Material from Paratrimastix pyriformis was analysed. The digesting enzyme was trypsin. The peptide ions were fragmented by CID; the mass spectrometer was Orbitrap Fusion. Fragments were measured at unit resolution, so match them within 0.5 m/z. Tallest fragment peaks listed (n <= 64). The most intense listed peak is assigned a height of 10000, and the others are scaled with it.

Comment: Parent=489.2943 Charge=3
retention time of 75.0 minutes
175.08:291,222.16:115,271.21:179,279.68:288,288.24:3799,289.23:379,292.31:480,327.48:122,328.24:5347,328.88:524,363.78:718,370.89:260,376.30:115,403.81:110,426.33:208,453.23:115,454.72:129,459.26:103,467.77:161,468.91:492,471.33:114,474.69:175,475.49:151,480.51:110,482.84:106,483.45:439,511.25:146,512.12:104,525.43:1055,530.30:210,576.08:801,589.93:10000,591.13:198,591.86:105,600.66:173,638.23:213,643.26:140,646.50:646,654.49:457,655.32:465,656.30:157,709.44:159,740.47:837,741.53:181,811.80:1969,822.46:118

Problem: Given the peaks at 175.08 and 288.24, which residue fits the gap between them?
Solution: Observed 113.16, residue mass 113.08, matched to leucine or isoleucine (L/I).

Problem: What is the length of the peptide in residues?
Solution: Residue count: 11.

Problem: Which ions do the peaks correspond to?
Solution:
175.08  y1
288.24  y2
530.30  y4
740.47  y6
370.89  y6^2+
655.32  b4
328.24  b4^2+
363.78  b5^2+
468.91  b7^2+
525.43  b8^2+
589.93  b9^2+
646.50  b10^2+
426.33  b2-NH3
483.45  parent-H2O^3+
656.30  b4 isotope
741.53  y6 isotope

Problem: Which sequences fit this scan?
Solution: {"[TMT6plex]-GRPDAPLIEIR": 0.99}